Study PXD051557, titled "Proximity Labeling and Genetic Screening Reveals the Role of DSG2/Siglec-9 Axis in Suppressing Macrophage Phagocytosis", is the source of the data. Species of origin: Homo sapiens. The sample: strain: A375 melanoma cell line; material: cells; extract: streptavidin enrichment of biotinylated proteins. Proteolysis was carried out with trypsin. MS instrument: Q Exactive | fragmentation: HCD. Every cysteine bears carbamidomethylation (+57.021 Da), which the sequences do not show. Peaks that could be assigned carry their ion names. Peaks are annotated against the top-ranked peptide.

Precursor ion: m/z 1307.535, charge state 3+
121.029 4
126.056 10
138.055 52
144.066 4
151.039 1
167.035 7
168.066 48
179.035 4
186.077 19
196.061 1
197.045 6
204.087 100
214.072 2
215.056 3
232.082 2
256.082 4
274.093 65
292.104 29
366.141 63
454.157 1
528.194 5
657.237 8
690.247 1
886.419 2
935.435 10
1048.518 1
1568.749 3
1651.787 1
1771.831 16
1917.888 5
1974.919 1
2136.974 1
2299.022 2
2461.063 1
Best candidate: none found
Precursor neutral mass: 3919.583 Da